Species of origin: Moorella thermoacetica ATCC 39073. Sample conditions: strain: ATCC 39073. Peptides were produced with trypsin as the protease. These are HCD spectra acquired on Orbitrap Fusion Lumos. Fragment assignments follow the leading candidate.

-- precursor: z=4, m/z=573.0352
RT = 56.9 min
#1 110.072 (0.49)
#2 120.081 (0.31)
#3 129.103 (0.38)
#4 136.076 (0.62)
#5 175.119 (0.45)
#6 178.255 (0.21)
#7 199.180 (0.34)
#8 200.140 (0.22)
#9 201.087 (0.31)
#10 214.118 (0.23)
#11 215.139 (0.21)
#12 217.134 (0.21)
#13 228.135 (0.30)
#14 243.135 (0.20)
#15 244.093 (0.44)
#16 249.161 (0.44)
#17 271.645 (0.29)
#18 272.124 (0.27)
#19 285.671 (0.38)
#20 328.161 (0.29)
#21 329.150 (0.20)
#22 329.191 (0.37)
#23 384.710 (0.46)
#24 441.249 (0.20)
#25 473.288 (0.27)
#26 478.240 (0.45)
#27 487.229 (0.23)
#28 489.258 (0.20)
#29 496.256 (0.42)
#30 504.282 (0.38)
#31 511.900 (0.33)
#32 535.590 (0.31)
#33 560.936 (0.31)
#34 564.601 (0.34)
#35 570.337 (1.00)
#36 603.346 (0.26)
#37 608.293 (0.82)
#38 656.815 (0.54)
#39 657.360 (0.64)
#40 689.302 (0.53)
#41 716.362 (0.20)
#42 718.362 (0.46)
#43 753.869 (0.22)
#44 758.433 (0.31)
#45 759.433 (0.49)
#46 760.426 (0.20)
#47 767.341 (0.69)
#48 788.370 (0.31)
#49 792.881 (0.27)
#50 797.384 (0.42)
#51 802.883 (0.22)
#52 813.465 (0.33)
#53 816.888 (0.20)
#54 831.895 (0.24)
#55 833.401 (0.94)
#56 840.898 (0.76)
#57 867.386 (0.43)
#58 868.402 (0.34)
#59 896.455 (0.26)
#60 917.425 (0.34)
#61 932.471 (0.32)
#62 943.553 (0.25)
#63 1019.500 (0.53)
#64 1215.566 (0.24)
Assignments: 175.12: y1, 473.29: y4, 570.34: y5, 285.67: y5++, 657.36: y6, 329.19: y6++, 813.47: y8, 753.87: y15++, 797.38: y16++, 840.90: y17++, 496.26: b5, 689.30: b14++, 767.34: b16++, 816.89: b17++, 716.36: y14-H2O++, 788.37: y16-H2O++, 831.90: y17-H2O++, 478.24: b5-H2O, 214.12: int(GVG), 110.07: imm(H)
Peptide: HGVTTISSGEIAEGVGVSPAQVR, carrying a calcium ion in place of two protons (+37.947 Da) at an undetermined site - probable